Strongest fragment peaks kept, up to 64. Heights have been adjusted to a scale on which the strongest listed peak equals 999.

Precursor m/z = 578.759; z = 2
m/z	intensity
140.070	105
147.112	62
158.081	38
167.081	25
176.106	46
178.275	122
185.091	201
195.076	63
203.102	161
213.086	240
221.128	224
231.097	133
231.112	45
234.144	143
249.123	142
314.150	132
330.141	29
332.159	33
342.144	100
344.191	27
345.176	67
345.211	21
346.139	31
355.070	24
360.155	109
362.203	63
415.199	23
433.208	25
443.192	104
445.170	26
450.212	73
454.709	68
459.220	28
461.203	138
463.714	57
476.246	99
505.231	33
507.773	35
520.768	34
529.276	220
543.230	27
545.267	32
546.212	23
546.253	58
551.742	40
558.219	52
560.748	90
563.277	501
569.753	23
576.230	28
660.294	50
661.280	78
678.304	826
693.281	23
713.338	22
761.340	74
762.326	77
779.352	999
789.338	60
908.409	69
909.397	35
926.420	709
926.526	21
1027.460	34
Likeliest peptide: ETFTDSNQSK (confident, 99%)
Theoretical neutral mass: 1155.5044 Da
Matched intensity: 75%
Bond coverage: 9 of 9
Source protein: Tyrosine-protein phosphatase non-receptor type 13 (PTPN13, Q12923)
Location: 1294-1303
Protein's organism: Homo sapiens
Observed mass: 1155.503 Da
Assignments:
147.112: y1
203.102: a2
213.086: b2-H2O
221.128: internal TF-CO
231.097: b2
231.112: internal TF-H2O
234.144: y2
249.123: internal TF
330.141: internal SNQ
344.191: y3-H2O
345.176: y3-NH3
360.155: b3-H2O
362.203: y3
445.170: internal DSNQ
454.709: y8-H2O(2+)
459.220: y4-NH3
461.203: b4-H2O
463.714: y8(2+)
476.246: y4
505.231: y9-H2O(2+)
545.267: y5-H2O
546.253: y5-NH3
563.277: y5
569.753: p-H2O(2+)
576.230: b5-H2O
660.294: y6-H2O
661.280: y6-NH3
678.304: y6
761.340: y7-H2O
762.326: y7-NH3
779.352: y7
908.409: y8-H2O
909.397: y8-NH3
926.420: y8
1027.460: y9

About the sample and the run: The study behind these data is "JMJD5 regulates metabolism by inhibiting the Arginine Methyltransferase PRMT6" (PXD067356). The study's record names Homo sapiens and Mus musculus. Protease for the digest: trypsin. The measurements used Orbitrap Fusion Lumos as the mass spectrometer and HCD for fragmentation.